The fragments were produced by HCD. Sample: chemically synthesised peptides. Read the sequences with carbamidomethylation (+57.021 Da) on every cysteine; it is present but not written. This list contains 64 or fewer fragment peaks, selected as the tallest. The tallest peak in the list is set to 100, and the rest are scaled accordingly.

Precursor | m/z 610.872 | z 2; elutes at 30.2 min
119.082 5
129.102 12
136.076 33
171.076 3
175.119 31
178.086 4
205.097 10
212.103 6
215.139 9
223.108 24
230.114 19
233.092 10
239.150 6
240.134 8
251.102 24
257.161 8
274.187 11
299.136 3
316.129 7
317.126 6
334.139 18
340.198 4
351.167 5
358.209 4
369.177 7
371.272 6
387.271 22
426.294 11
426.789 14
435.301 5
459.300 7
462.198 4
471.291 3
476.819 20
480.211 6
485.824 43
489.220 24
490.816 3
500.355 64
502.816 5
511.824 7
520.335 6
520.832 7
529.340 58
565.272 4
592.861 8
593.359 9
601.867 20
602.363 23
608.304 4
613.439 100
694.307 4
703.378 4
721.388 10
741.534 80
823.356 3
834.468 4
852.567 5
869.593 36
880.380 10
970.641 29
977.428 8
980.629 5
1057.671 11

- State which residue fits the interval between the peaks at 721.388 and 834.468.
  Peak-to-peak difference 113.080; matches leucine or isoleucine (L/I), residue mass 113.084.

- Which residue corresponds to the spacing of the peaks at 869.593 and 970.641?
  The two peaks differ by 101.048; this matches threonine (T), residue mass 101.048.

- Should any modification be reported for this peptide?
  No, none to report.

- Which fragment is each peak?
  613.439 → y5
741.534 → y6
500.355 → y4
529.340 → y9^2
485.824 → y8^2
869.593 → y7
136.076 → immonium Y
175.119 → y1
970.641 → y8
223.108 → a2
251.102 → b2
602.363 → parent-NH3^2
387.271 → y3
601.867 → parent-H2O^2
476.819 → y8-H2O^2
230.114 → internal TQ
334.139 → b3-H2O
426.789 → y7-NH3^2
274.187 → y2
1057.671 → y9
721.388 → b6
233.092 → b2-H2O
257.161 → y2-NH3
520.832 → y9-H2O^2+i
480.211 → b4
212.103 → internal TQ-H2O
520.335 → y9-H2O^2
371.272 → y6^2
852.567 → y7-NH3
435.301 → y7^2
462.198 → b4-H2O
340.198 → internal TQK-H2O
358.209 → internal TQK
608.304 → b5
703.378 → b6-H2O
834.468 → b7
471.291 → internal TQKI

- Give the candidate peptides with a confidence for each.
  YSTQKILLVR [99%]

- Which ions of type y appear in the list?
  y1, y2, y3, y4, y5, y6, y7, y8 and y9.